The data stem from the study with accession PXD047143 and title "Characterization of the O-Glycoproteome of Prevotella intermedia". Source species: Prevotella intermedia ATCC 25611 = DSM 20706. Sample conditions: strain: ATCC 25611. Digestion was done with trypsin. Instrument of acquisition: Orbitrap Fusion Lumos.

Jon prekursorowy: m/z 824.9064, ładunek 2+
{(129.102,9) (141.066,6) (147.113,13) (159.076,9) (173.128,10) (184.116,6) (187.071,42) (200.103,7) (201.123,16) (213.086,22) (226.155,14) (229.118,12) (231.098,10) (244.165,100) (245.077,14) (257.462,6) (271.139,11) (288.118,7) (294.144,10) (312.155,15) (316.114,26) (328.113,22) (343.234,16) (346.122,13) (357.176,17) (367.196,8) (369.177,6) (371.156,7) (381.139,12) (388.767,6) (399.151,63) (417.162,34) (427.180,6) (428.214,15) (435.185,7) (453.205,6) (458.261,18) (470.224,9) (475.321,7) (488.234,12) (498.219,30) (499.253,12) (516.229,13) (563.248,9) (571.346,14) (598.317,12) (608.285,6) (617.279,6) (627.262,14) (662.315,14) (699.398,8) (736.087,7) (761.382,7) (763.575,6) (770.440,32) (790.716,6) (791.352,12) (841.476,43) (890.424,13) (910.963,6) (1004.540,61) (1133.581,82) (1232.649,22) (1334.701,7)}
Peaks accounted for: {"147.113": "y1 +K", "244.165": "y2 +P", "343.234": "y3 +V", "458.261": "y4 +D", "571.346": "y5 +L", "699.398": "y6 +Q", "770.440": "y7 +A", "841.476": "y8 +A", "1004.540": "y9 +Y", "1133.581": "y10 +E", "1232.649": "y11 +V", "187.071": "b2 +AD", "316.114": "b3 +E", "417.162": "b4 +T", "516.229": "b5 +V", "129.102": "y1-H2O", "226.155": "y2-H2O", "399.151": "b4-H2O", "498.219": "b5-H2O", "627.262": "b6-H2O", "159.076": "a2", "288.118": "a3", "488.234": "a5", "173.128": "int. TV-CO", "200.103": "int. AQ", "201.123": "int. TV", "213.086": "int. ET-H2O", "229.118": "int. VE", "231.098": "int. ET", "245.077": "int. DE", "271.139": "int. AAQ", "312.155": "int. DVP", "328.113": "int. DET-H2O", "346.122": "int. DET", "357.176": "int. QLD", "428.214": "int. AQLD", "435.185": "int. EYAA"}
Rank 1: ADETVEYAAQLDVPK, probability 99%
Monoisotopic mass: 1647.7992 Da | Precursor mass error: -0.6 ppm | Backbone bonds with an ion: 13 of 14 | Residues the ladder does not order: A1-D2